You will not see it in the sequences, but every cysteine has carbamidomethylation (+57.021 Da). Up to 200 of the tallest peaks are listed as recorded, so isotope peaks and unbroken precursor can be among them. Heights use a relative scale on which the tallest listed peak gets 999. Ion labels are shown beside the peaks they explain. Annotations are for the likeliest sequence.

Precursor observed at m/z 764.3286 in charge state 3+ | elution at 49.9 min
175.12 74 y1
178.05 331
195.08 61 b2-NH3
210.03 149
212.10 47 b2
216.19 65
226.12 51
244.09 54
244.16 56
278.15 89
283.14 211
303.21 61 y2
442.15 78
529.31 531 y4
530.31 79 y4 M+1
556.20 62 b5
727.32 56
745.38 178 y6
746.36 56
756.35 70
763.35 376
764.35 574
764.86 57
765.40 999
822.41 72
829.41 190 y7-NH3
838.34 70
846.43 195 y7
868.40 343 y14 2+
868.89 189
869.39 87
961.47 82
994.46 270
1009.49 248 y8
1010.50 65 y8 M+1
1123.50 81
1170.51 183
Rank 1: NPDNDPQ(+0.98)GPWCYTTDPEKR
ID confidence: tentative, 40%
Neutral mass: 2289.964 Da

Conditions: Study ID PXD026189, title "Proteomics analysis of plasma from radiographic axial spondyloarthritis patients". Taxonomy: Homo sapiens. Protein cleavage by trypsin. The mass spectrometer was Q Exactive HF.